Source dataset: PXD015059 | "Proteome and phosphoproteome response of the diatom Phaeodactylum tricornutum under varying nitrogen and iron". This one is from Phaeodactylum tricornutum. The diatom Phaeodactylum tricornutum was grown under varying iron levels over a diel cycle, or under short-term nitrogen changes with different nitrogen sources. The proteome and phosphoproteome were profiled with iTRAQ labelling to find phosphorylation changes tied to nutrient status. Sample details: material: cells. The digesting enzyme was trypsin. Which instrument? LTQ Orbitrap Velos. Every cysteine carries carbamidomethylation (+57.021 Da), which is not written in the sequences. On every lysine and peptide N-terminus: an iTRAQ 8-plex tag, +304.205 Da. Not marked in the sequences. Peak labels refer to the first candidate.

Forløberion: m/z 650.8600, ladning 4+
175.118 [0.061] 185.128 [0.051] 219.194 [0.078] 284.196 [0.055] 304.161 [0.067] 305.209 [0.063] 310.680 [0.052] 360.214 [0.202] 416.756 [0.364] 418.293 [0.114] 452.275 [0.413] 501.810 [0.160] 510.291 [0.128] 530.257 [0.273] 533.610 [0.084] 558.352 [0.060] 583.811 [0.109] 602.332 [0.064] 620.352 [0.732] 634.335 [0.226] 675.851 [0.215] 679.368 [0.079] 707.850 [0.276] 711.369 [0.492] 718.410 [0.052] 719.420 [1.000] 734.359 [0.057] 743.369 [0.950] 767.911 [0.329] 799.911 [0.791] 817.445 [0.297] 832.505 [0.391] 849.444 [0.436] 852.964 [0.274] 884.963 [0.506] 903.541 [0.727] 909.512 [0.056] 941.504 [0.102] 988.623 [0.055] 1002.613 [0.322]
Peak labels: [(175.12, "y1+ +R"), (304.16, "y2+ +E"), (530.26, "y4+ +PE"), (510.29, "y6++ +GK"), (583.81, "y7++ +M(+15.99)"), (634.34, "y8++ +T"), (707.85, "y9++ +M(+15.99)"), (743.37, "y10++ +A"), (799.91, "y11++ +L"), (533.61, "y11+++"), (849.44, "y12++ +V"), (884.96, "y13++ +A"), (941.50, "y14++ +L"), (418.29, "b1+ +L"), (620.35, "b3+ +SD"), (719.42, "b4+ +V"), (832.51, "b5+ +L"), (903.54, "b6+ +A"), (1002.61, "b7+ +V"), (602.33, "y8-CH4SO++"), (675.85, "y9-CH4SO++"), (711.37, "y10-CH4SO++"), (734.36, "y10-H2O++"), (767.91, "y11-CH4SO++"), (817.45, "y12-CH4SO++"), (852.96, "y13-CH4SO++"), (909.51, "y14-CH4SO++"), (185.13, "LA internal"), (284.20, "VLA internal"), (305.21, "whole tag")]
Suggested sequence: LSDVLAVLAM(+15.99)TM(+15.99)GKPEER (secure, 99%)
Modified residues: oxidation on M10 and oxidation on M12; Error: -2.5 ppm; Matched intensity: 86%; Bonds covered: 14 of 17; From protein: RPN1 N-terminal domain-containing protein (PTTT1_LOCUS24838, A0A8J9T446); Location: 114-131; Precursor neutral mass: 2599.411 Da; Residues the ladder does not order: S2-D3, G13-K14, P15-E16